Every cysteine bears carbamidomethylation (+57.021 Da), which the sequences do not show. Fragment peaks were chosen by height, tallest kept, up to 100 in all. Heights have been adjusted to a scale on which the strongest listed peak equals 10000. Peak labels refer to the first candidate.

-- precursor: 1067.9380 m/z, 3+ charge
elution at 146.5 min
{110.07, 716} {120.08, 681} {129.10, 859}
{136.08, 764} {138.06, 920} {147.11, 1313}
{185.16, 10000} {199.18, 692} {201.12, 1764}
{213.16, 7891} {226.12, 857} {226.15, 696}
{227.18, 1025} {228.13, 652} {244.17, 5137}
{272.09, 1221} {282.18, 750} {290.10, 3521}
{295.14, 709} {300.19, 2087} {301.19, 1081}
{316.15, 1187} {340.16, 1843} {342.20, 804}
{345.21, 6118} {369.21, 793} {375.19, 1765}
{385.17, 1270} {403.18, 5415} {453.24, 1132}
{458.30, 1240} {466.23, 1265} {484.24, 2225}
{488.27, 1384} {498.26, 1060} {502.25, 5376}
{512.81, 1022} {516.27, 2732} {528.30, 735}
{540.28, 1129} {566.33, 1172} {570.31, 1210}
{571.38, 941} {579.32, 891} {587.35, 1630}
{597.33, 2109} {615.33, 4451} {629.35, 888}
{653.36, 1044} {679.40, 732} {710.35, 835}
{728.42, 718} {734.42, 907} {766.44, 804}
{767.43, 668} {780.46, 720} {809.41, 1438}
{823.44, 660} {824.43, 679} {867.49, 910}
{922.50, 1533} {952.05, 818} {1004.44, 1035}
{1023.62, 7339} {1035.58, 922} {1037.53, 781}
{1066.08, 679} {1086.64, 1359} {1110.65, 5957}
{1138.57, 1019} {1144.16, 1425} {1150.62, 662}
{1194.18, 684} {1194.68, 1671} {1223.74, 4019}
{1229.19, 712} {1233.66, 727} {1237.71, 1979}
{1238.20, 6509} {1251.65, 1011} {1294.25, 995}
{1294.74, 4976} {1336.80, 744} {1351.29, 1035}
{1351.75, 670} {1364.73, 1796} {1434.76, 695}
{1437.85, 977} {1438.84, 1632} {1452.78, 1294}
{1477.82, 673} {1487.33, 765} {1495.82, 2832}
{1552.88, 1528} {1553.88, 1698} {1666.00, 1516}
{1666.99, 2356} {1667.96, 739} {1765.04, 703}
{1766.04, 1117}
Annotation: -
Best hit: not identified
Measured neutral mass: 3200.792 Da

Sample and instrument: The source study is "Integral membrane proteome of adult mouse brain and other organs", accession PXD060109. This sample is of Mus musculus origin. Conditions of this sample: genotype: wild type; material: spleen; extract: integral membrane fraction (carbonate-extracted); time: adult. Digestion protease: trypsin.